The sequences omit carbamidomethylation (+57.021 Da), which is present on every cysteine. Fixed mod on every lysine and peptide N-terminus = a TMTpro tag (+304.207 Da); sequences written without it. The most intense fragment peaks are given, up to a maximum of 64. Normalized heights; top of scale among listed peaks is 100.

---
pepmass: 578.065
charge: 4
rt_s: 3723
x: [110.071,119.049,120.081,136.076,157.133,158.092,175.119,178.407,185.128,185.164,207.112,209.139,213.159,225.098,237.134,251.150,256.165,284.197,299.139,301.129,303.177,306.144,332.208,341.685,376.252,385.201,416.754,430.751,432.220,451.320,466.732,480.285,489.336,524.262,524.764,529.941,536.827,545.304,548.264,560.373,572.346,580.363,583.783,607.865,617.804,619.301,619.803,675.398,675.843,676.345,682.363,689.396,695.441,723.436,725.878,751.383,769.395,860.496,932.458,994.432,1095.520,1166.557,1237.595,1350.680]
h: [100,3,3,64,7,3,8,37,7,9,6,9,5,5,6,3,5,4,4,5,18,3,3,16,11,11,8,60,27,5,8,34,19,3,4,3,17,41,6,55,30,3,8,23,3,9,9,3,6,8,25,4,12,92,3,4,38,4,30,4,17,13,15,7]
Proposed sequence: AIAYHVLAAYYSHLEGAR (confidence 0.99)
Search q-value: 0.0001
Order taken from the database: G16-A17
Assigned peaks:
| m/z | ion |
|---|---|
| 110.071 | imm. H |
| 136.076 | imm. Y |
| 157.133 | int. IA-CO |
| 158.092 | y(1)-NH3 |
| 175.119 | y(1) |
| 185.128 | int. IA |
| 185.164 | int. VL-CO |
| 209.139 | int. HV-CO |
| 213.159 | int. VL |
| 225.098 | int. SH |
| 237.134 | int. HV |
| 251.150 | int. HL |
| 256.165 | int. LAA |
| 284.197 | int. VLA |
| 301.129 | int. YH |
| 303.177 | y(3) |
| 306.144 | int. AAY |
| 341.685 | y(6)^2 |
| 376.252 | b(1) |
| 385.201 | y(7)^2 |
| 430.751 | b(5)^2 |
| 432.220 | y(4) |
| 466.732 | y(8)^2 |
| 480.285 | b(6)^2 |
| 489.336 | b(2) |
| 536.827 | b(7)^2 |
| 545.304 | y(5) |
| 548.264 | y(9)^2 |
| 560.373 | b(3) |
| 572.346 | b(8)^2 |
| 583.783 | y(10)^2 |
| 607.865 | b(9)^2 |
| 619.301 | y(11)^2 |
| 619.803 | y(11)^2+i |
| 675.843 | y(12)^2 |
| 676.345 | y(12)^2+i |
| 682.363 | y(6) |
| 689.396 | b(10)^2 |
| 695.441 | a(4) |
| 723.436 | b(4) |
| 751.383 | y(7)-H2O |
| 769.395 | y(7) |
| 860.496 | b(5) |
| 932.458 | y(8) |
| 1095.520 | y(9) |
| 1166.557 | y(10) |
| 1237.595 | y(11) |
| 1350.680 | y(12) |

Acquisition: Sample source (organism): Homo sapiens. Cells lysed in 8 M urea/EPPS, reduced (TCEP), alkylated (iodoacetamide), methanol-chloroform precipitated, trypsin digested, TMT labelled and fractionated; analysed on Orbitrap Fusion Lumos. The protein sample was treated with trypsin for digestion. Data were collected with HCD fragmentation on Orbitrap Fusion Lumos.